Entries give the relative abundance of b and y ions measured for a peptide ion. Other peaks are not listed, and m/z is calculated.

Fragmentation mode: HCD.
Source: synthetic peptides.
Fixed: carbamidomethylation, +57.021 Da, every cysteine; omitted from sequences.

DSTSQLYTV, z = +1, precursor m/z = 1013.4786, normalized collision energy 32
203.066 (int. 19) b2,
219.134 (int. 29) y2,
304.114 (int. 46) b3,
391.146 (int. 29) b4,
519.205 (int. 64) b5,
632.289 (int. 100) b6,
710.372 (int. 17) y6,
795.352 (int. 10) b7

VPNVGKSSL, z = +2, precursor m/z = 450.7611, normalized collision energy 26
132.102 (int. 1) y1,
197.128 (int. 4) b2,
311.171 (int. 4) b3,
401.227 (int. 100) y8++,
410.240 (int. 2) b4,
491.282 (int. 13) y5,
590.351 (int. 7) y6,
704.394 (int. 16) y7,
801.446 (int. 10) y8

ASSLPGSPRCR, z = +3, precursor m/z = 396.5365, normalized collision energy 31
159.076 (int. 6) b2,
175.119 (int. 6) y1,
294.655 (int. 2) y4++,
338.171 (int. 2) y5++,
366.682 (int. 5) y6++,
415.208 (int. 100) y7++,
471.751 (int. 10) y8++,
515.267 (int. 30) y9++,
558.783 (int. 16) y10++,
829.410 (int. 6) y7

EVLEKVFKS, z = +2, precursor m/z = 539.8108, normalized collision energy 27
229.118 (int. 63) b2,
342.202 (int. 9) b3,
369.213 (int. 5) y6++,
381.213 (int. 31) y3,
425.755 (int. 78) y7++,
471.245 (int. 9) b4,
475.289 (int. 25) y8++,
480.282 (int. 21) y4,
608.377 (int. 45) y5,
698.408 (int. 22) b6,
737.419 (int. 57) y6,
850.503 (int. 100) y7,
949.572 (int. 2) y8

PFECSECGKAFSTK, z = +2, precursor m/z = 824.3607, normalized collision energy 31
147.113 (int. 19) y1,
245.128 (int. 100) b2,
248.160 (int. 33) y2,
335.193 (int. 58) y3,
374.171 (int. 83) b3,
482.261 (int. 37) y4,
534.202 (int. 32) b4,
553.298 (int. 47) y5,
557.763 (int. 6) y10++,
583.734 (int. 6) b10++,
621.234 (int. 8) b5,
637.779 (int. 29) y11++,
657.268 (int. 4) b11++,
681.393 (int. 11) y6,
700.784 (int. 3) b12++,
702.300 (int. 64) y12++,
738.414 (int. 37) y7,
750.276 (int. 17) b6,
751.308 (int. 7) b13++,
775.834 (int. 83) y13++,
898.445 (int. 51) y8,
910.307 (int. 10) b7,
967.328 (int. 5) b8,
1027.488 (int. 29) y9,
1095.423 (int. 17) b9,
1114.520 (int. 61) y10,
1166.460 (int. 20) b10,
1274.550 (int. 76) y11,
1313.529 (int. 22) b11,
1400.561 (int. 9) b12,
1403.593 (int. 72) y12,
1501.609 (int. 4) b13,
1550.661 (int. 17) y13

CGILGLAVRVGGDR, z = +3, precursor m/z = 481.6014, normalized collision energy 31
175.119 (int. 9) y1,
218.059 (int. 24) b2,
331.143 (int. 26) b3,
379.717 (int. 1) y7++,
404.189 (int. 1) y4,
415.236 (int. 5) y8++,
471.778 (int. 6) y9++,
500.288 (int. 74) y10++,
503.257 (int. 2) y5,
520.308 (int. 2) b10++,
556.830 (int. 100) y11++,
577.329 (int. 2) b12++,
613.372 (int. 28) y12++,
641.883 (int. 30) y13++

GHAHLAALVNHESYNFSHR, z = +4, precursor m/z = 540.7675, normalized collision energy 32
156.593 (int. 5) y2++,
175.119 (int. 41) y1,
195.088 (int. 49) b2,
200.109 (int. 8) y3++,
202.095 (int. 6) b4++,
258.638 (int. 44) b5++,
266.125 (int. 32) b3,
273.643 (int. 15) y4++,
294.156 (int. 70) b6++,
312.178 (int. 29) y2,
329.675 (int. 53) b7++,
330.664 (int. 7) y5++,
374.537 (int. 14) b11+++,
386.217 (int. 25) b8++,
392.844 (int. 3) y9+++,
399.210 (int. 90) y3,
403.184 (int. 100) b4,
412.196 (int. 7) y6++,
417.551 (int. 14) b12+++,
435.751 (int. 10) b9++,
446.562 (int. 14) b13+++,
455.712 (int. 4) y7++,
463.881 (int. 2) y11+++,
492.772 (int. 8) b10++,
501.576 (int. 3) y12+++,
516.268 (int. 28) b5,
520.233 (int. 8) y8++,
525.255 (int. 2) y13+++,
538.931 (int. 2) b15+++,
546.278 (int. 59) y4,
561.302 (int. 12) b11++,
587.305 (int. 19) b6,
588.763 (int. 43) y9++,
625.823 (int. 16) b12++,
632.315 (int. 11) y16+++,
645.784 (int. 40) y10++,
655.994 (int. 10) y17+++,
658.342 (int. 50) b7,
660.321 (int. 59) y5,
669.339 (int. 38) b13++,
695.318 (int. 30) y11++,
750.871 (int. 12) b14++,
751.860 (int. 31) y12++,
771.426 (int. 31) b8,
787.379 (int. 51) y13++,
807.892 (int. 30) b15++,
822.898 (int. 30) y14++,
823.385 (int. 58) y6,
870.494 (int. 9) b9,
879.440 (int. 13) y15++,
910.417 (int. 60) y7,
984.537 (int. 10) b10,
1039.459 (int. 26) y8,
1176.518 (int. 7) y9,
1290.561 (int. 8) y10